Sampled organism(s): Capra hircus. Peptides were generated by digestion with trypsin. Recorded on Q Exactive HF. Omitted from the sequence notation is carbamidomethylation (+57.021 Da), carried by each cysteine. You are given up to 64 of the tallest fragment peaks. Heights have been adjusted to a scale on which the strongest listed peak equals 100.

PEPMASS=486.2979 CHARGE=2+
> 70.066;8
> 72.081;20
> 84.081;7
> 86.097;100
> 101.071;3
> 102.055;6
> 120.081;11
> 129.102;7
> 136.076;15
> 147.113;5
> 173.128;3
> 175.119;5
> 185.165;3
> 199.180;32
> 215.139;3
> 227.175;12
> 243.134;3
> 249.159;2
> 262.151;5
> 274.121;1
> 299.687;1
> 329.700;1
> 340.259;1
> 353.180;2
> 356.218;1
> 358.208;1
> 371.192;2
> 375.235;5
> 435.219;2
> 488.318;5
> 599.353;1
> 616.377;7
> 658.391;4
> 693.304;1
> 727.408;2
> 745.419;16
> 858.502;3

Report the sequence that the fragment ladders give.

Precursor m/z = 486.2979, charge = 2+, neutral mass = 970.581 Da.

Start at 19.018 (water plus a proton) and follow the y series from the C-terminus:
y1 175.119: +156.101 = R
y2 262.151: +87.032 = S
y3 375.235: +113.084 = L/I
y4 488.318: +113.083 = L/I
y5 616.377: +128.059 = Q
y6 745.419: +129.042 = E
y7 858.502: +113.083 = L/I
From the final y ion to the whole peptide (MH+): 113.09 = L/I

Take a proton (1.007) as the start and read the b series from the N-terminus:
b2 227.175: +226.168 = a mass that would fit L/I + L/I
b3 356.218: +129.043 = E

Match: LLEQLISR, calculated mass 970.581 Da. Note that the steps do not separate L from I.

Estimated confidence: almost certain
Peak identities: 86.097 [imm L/I] | 101.071 [imm Q] | 102.055 [imm E] | 175.119 [y1] | 199.180 [a2] | 215.139 [int LE-CO] | 227.175 [b2] | 243.134 [int LE] | 262.151 [y2] | 299.687 [y5-H2O^2] | 353.180 [int LEQ-H2O] | 356.218 [b3] | 358.208 [y3-NH3] | 371.192 [int LEQ] | 375.235 [y3] | 488.318 [y4] | 599.353 [y5-NH3] | 616.377 [y5] | 727.408 [y6-H2O] | 745.419 [y6] | 858.502 [y7]